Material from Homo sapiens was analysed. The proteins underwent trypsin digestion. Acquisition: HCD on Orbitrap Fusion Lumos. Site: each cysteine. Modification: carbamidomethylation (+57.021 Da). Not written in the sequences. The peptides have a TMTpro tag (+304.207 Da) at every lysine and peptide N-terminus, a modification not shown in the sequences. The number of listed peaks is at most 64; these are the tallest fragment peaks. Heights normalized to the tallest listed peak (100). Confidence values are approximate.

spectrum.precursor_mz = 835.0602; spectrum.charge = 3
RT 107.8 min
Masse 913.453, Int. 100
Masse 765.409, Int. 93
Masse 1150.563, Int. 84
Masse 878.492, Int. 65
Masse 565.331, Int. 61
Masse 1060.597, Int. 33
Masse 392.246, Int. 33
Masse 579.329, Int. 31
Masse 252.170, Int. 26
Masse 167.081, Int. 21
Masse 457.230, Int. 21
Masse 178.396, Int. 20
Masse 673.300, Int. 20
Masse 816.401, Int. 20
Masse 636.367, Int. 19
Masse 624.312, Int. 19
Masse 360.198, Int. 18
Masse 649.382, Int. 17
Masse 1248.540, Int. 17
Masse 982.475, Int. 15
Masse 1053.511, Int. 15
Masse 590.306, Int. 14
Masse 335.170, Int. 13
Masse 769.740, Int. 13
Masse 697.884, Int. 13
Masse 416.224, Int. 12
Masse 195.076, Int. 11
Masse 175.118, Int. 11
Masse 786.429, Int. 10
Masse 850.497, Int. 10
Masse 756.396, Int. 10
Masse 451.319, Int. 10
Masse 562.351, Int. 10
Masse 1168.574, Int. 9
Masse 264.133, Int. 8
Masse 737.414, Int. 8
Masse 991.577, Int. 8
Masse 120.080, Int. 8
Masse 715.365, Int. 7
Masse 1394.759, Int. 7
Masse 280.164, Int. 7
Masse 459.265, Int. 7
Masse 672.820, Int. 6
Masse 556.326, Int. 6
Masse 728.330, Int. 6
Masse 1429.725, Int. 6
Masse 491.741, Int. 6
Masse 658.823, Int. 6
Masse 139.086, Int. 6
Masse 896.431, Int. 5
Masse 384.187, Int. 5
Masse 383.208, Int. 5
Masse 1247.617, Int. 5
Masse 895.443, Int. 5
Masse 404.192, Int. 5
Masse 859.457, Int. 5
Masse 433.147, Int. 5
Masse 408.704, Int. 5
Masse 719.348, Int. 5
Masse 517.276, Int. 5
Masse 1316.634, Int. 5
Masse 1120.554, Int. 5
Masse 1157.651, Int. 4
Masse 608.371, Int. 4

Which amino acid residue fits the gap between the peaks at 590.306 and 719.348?
Difference 129.042, in line with glutamate (E) (residue mass 129.043).

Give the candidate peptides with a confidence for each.
SPFEIIS[+79.9663]PPAS[+79.9663]PPEMVGQR
Confidence in the match: very high, 99%

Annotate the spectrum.
y1 175.118
y3 360.198
y4 459.265
y5 590.306
y6 719.348
y7 816.401
y7^2 408.704
y8 913.453
y8^2 457.230
y11 1248.540
y12^2 673.300
b1 392.246
b3 636.367
b4 765.409
b5 878.492
b6 991.577
y8-H2O 895.443
y8-NH3 896.431
y9-H3PO4 982.475
y9-H3PO4^2 491.741
y10-H3PO4 1053.511
y11-H3PO4 1150.563
y12-H3PO4 1247.617
y12-H3PO4^2 624.312
b7-H3PO4 1060.597
b8-H3PO4 1157.651
a3 608.371
a4 737.414
a5 850.497
S[+79.9663]PPA internal 433.147
imm F 120.080

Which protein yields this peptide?
Microtubule-associated protein 1A (MAP1A, P78559), residues 1791 to 1809.

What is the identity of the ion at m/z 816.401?
That peak, m/z 816.401, is y7: the last 7 residues (PEMVGQR), charge 1+.

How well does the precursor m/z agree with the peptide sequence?
From the calculated m/z, 835.0603, an error of -0.2 ppm follows.